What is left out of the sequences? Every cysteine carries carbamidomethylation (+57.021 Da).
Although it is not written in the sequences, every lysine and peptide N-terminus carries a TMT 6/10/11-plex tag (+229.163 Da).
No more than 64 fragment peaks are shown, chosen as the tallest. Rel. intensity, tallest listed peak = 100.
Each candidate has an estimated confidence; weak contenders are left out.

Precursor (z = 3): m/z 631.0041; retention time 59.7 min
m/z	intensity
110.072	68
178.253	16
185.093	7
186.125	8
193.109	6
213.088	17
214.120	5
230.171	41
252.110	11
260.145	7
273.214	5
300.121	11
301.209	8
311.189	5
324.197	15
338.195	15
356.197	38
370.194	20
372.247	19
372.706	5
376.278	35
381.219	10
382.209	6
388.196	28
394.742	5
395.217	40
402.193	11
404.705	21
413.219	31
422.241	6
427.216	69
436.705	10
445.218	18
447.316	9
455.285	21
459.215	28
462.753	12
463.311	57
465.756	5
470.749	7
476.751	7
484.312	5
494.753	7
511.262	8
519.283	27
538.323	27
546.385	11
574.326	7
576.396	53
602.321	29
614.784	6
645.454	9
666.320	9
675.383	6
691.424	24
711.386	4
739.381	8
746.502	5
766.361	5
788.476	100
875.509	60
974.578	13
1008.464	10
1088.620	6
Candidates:
* AAM(ox)M(ox)HNVSPDISK	99%
Elemental formula: C74[13C]8H137N19[15N]2O25S2
Precursor mass error: +8.4 ppm
Intensity explained: 57%
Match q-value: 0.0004
Protein: Molydopterin dinucleotide-binding region (Dhaf_1904, B8FQQ5)
Position in protein: 378-390
Organism: Desulfitobacterium hafniense
Observed mass: 1889.990 Da
Interpreted peaks:
imm(H) 110.072
SP internal 185.093
NV-CO internal 186.125
PD internal 213.088
NV internal 214.120
intact tag 230.171
HN internal 252.110
a1 273.214
SPD internal 300.121
b1 301.209
b2 372.247
y1 376.278
y5²⁺ 394.742
b5²⁺ 402.193
b3-CH4SO 455.285
b6²⁺ 459.215
y2 463.311
b3 519.283
y3 576.396
b4-CH4SO 602.321
b4 666.320
y4 691.424
b5-CH4SO 739.381
y5 788.476
y6 875.509
y7 974.578
y8 1088.620

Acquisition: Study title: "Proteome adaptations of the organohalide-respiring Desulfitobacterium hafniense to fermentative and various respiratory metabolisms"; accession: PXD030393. The biological material was derived from Desulfitobacterium hafniense DCB-2. The sample: strain: DCB-2; material: cells; extract: OFF-Gel peptide fraction; fraction: 09. Proteolytic enzyme: trypsin. Acquisition details: instrument Orbitrap Fusion Lumos, fragmentation HCD.